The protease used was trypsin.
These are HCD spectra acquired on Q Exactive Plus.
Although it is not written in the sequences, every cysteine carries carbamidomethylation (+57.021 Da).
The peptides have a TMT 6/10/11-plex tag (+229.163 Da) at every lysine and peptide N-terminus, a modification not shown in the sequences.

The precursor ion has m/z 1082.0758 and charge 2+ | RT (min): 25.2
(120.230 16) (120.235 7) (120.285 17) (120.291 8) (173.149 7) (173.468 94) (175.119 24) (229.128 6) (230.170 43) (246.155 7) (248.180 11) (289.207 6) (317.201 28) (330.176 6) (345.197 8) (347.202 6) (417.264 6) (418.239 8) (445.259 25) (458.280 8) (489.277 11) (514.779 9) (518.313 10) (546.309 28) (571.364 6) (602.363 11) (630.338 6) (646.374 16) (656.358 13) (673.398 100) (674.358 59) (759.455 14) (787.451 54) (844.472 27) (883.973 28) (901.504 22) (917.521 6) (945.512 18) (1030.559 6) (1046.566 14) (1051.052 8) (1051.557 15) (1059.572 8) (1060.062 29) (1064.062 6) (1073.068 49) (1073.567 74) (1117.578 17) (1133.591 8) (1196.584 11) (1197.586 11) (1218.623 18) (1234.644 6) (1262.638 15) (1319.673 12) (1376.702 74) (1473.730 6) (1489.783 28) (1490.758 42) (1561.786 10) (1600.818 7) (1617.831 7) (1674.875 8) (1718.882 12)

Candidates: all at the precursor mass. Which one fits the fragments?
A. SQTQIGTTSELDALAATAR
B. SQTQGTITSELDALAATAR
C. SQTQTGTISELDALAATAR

Result: A, SQTQIGTTSELDALAATAR. The b and y ion matches total 29 for A, 25 for B and 23 for C.

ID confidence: confident, 99%
Identified fragments: y1 175.119, y2-NH3 229.128, intact tag 230.170, y2 246.155, a1 289.207, b1 317.201, y3-NH3 330.176, y3 347.202, a2 417.264, y4 418.239, b2 445.259, y5 489.277, a3 518.313, b3 546.309, y6 602.363, a4 646.374, b4-H2O 656.358, y7 673.398, b4 674.358, a5 759.455, b5 787.451, b6 844.472, y9 901.504, a7 917.521, b7 945.512, y10 1030.559, b8 1046.566, precursor-H2O++ 1073.068, precursor-NH3++ 1073.567, y11 1117.578, b9 1133.591, y12 1218.623, a10 1234.644, b10 1262.638, y13 1319.673, y14 1376.702, b12-NH3 1473.730, y15 1489.783, b12 1490.758, b13 1561.786, y16-NH3 1600.818, y16 1617.831, b14 1674.875, y17 1718.882